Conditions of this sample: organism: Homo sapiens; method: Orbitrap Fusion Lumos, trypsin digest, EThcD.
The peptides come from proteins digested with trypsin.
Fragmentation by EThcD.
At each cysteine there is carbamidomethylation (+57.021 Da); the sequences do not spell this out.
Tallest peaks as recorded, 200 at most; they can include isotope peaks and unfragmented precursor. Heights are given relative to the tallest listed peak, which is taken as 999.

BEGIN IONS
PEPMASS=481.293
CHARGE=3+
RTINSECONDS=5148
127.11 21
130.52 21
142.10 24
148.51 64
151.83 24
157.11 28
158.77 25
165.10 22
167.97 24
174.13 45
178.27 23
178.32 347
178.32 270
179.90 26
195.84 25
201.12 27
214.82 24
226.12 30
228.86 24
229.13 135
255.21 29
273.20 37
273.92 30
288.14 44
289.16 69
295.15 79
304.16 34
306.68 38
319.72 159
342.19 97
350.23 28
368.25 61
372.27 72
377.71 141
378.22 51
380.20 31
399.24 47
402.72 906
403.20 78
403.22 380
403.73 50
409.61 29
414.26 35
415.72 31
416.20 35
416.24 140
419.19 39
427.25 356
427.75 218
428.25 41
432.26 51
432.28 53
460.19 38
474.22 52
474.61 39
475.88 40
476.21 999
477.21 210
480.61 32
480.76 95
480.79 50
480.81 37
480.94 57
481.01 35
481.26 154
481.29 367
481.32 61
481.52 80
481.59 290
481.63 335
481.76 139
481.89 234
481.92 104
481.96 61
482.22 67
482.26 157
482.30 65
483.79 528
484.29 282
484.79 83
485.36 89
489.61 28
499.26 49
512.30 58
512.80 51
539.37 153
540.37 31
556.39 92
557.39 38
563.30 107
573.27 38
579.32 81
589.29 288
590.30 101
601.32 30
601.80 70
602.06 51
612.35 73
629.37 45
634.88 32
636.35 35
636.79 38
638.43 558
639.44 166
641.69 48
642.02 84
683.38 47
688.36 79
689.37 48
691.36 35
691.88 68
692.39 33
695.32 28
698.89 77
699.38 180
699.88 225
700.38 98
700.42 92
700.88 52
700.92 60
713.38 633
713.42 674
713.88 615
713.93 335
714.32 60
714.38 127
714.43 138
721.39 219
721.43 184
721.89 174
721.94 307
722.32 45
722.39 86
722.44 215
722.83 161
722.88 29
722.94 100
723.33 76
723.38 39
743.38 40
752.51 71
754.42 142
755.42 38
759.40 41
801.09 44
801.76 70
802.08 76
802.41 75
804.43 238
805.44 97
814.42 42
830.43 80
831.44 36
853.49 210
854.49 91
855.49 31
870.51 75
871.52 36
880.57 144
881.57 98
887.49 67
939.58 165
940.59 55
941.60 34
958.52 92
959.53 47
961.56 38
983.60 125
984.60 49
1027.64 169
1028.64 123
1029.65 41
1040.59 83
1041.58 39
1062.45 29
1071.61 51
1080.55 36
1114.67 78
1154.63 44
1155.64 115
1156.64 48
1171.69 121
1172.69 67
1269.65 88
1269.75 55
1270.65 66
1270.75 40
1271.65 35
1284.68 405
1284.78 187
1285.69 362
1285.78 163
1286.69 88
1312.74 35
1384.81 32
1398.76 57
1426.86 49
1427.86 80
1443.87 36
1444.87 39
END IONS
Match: RVVLAVPQFSGLR 0.99
Elemental formula: C66H112N20O16; Monoisotopic mass: 1440.8565 Da; Share of listed intensity explained: 29%; Bond coverage: 12 of 12; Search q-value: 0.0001; Neutral mass: 1440.857 Da; Order not fixed by the main ion series: none
What each peak is: 157.11 (y1-H2O) | 174.13 (c1) | 273.20 (c2) | 319.72 (b6^2) | 368.25 (b7^2) | 372.27 (c3) | 402.72 (y7^2) | 403.22 (y7^2 iso1) | 403.73 (y7^2 iso2) | 416.24 (z4) | 432.26 (y4) | 432.28 (b8^2) | 481.29 (p^3) | 485.36 (c4) | 539.37 (b5) | 540.37 (b5 iso1) | 556.39 (c5) | 557.39 (c5 iso1) | 563.30 (z5) | 579.32 (y5) | 638.43 (b6) | 639.44 (b6 iso1) | 691.36 (z6) | 721.43 (p^2) | 721.94 (p^2 iso1) | 722.44 (p^2 iso2) | 722.94 (p^2 iso3) | 752.51 (c7) | 804.43 (y7) | 805.44 (y7 iso1) | 880.57 (c8) | 881.57 (c8 iso1) | 887.49 (z8) | 958.52 (z9) | 959.53 (z9+H) | 1027.64 (c9) | 1028.64 (c9 iso1) | 1029.65 (c9 iso2) | 1071.61 (z10) | 1114.67 (c10) | 1171.69 (c11) | 1172.69 (c11 iso1) | 1269.75 (z12) | 1270.75 (z12+H) | 1284.78 (c12) | 1285.78 (c12 iso1)
Probable second peptide in the scan: RDNLIAAVLGDER, charge 3, m/z 481.26; its peaks: 304.16 (y2) | 419.19 (y3) | 476.21 (y4) | 499.26 (b4) | 589.29 (y5) | 612.35 (b5) | 683.38 (b6) | 688.36 (y6) | 754.42 (b7) | 759.40 (y7) | 830.43 (y8) | 853.49 (b8)